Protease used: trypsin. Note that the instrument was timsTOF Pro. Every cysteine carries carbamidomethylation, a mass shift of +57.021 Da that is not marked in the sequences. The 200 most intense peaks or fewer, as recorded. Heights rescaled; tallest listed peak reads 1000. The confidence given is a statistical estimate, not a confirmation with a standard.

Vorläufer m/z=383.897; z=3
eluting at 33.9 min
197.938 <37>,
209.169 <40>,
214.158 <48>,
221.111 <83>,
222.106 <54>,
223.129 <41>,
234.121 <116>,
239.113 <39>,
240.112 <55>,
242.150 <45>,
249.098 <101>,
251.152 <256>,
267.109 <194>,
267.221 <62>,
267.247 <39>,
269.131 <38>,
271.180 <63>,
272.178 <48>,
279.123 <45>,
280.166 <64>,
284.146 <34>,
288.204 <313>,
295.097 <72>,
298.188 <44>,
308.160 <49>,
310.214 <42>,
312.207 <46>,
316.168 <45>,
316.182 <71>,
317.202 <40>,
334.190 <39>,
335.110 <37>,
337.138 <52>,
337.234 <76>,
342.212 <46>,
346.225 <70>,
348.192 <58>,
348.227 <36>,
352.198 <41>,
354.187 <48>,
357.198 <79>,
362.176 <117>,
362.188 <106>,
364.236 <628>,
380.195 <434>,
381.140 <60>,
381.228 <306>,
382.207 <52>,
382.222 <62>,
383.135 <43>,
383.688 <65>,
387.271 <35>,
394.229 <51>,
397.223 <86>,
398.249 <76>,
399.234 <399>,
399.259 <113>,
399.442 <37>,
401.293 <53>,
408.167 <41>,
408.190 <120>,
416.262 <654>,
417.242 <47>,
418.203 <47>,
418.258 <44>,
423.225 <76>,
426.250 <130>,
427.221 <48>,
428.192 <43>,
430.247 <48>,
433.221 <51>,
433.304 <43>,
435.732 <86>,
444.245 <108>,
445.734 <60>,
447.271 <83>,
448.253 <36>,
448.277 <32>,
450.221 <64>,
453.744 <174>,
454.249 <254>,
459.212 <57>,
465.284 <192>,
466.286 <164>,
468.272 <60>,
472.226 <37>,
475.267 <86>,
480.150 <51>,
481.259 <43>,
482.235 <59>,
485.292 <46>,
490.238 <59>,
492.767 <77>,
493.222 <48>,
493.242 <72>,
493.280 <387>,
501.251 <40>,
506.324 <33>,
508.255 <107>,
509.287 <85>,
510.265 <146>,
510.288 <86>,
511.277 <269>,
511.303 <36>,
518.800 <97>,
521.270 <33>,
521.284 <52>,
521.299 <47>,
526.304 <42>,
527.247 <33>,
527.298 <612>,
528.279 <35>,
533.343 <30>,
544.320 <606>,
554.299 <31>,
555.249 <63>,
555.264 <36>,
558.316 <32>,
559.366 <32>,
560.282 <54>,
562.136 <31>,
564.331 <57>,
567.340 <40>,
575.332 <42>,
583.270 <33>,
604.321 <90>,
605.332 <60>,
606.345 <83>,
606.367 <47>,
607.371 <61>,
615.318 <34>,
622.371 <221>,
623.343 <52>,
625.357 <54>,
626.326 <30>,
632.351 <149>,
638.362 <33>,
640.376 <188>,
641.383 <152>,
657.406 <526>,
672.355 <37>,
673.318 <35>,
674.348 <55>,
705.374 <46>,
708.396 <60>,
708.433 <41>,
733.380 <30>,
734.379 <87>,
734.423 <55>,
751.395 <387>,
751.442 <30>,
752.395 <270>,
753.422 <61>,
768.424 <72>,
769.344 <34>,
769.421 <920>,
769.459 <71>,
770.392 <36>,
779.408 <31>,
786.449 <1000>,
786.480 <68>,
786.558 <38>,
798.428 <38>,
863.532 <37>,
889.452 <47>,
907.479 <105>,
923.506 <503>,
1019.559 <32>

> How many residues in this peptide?
9 residues in total.

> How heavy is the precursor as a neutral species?
1148.669 Da = 3 × (m/z − 1.00728).

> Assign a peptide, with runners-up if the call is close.
LLHELQQLR - very high

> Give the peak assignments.
288.20 y2+; 416.26 y3+; 544.32 y4+; 657.41 y5+; 786.45 y6+; 923.51 y7+; 518.80 y8++; 364.24 b3+; 493.28 b4+; 606.37 b5+; 734.42 b6+; 271.18 y2-NH3+; 398.25 y3-H2O+; 399.23 y3-NH3+; 527.30 y4-NH3+; 640.38 y5-NH3+; 769.42 y6-NH3+; 453.74 y7-NH3++; 1019.56 y8-NH3+; 510.29 y8-NH3++; 346.23 b3-H2O+; 475.27 b4-H2O+; 423.23 b7-NH3++; 465.28 a4+; 239.11 internal-HE-CO; 242.15 internal-LQ; 249.10 internal-HE-H2O; 251.15 internal-LH; 267.11 internal-HE; 380.20 internal-LHE; 508.26 internal-HELQ; 641.38 y5-NH3+ M+1

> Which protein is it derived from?
Lamin (XAT740_LOCUS21274, A0A814T7N2, Adineta ricciae), residues 239 to 247 (other genes whose proteins hold it: 8).

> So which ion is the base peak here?
You are looking at y6+ at m/z 786.449, which corresponds to the last 6 residues (ELQQLR), charge 1+.

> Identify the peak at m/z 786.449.
The ion observed at m/z 786.449 is y6+. It represents the last 6 residues (ELQQLR), charge 1+.

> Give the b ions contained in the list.
b3, b4, b5 and b6.